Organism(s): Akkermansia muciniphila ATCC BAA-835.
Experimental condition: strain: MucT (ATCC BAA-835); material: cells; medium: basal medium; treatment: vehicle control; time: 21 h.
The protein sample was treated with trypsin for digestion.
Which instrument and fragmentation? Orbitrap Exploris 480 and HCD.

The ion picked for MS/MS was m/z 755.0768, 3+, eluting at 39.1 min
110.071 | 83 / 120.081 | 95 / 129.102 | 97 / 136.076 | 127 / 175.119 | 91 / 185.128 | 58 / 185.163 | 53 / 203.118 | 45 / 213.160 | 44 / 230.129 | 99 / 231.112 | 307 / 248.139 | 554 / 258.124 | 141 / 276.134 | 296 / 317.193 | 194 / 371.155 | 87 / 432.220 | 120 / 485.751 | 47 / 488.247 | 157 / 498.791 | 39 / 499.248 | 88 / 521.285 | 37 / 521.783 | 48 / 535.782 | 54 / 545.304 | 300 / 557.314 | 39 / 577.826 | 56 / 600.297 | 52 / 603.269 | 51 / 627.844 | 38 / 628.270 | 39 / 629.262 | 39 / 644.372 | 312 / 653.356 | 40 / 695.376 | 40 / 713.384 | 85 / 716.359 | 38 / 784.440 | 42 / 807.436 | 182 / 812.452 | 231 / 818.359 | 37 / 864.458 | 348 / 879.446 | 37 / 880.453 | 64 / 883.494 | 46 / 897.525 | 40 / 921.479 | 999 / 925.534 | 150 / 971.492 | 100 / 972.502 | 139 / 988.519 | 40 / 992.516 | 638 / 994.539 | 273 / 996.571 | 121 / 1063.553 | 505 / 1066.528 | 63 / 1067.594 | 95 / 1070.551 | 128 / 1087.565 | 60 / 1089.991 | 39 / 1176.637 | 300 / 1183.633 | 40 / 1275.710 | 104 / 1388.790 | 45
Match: QFPSADKTLVLAAGGYVIDAAR
Assignment confidence: firm, 99%
Modifications: none
Chemical formula: C102H163N27O31
Calculated monoisotopic mass: 2262.2008 Da
Bond coverage: 14 of 21
Protein match: LysM domain-containing protein (Amuc_0977, B2UQS4)
Organism: Akkermansia muciniphila
Order not fixed by the main ion series: Q1-F2, P3-T8
Matched peaks:
| m/z | ion |
|---|---|
| 921.479 | y9 |
| 992.516 | y10 |
| 248.139 | a2 |
| 1063.553 | y11 |
| 864.458 | y8 |
| 644.372 | y6 |
| 1176.637 | y12 |
| 545.304 | y5 |
| 276.134 | b2 |
| 994.539 | y20^2+ |
| 317.193 | y3 |
| 807.436 | y7 |
| 488.247 | y10-NH3^2+ |
| 258.124 | b2-H2O |
| 1070.551 | b10-NH3 |
| 136.076 | Y immonium |
| 432.220 | y4 |
| 1275.710 | y13 |
| 971.492 | b9-NH3 |
| 120.081 | F immonium |
| 175.119 | y1 |
| 499.248 | internal PSADK |
| 371.155 | internal PSAD |
| 185.128 | internal LA |
| 535.782 | b10-NH3^2+ |
| 185.163 | internal LV-CO |
| 600.297 | internal PSADKT |
| 485.751 | b9-H2O^2+ |
| 1388.790 | y14 |
| 213.160 | internal LV |
| 988.519 | b9 |
| 1183.633 | b11-NH3 |
| 629.262 | b6-NH3 |
| 628.270 | b6-H2O |
| 627.844 | b12-NH3^2+ |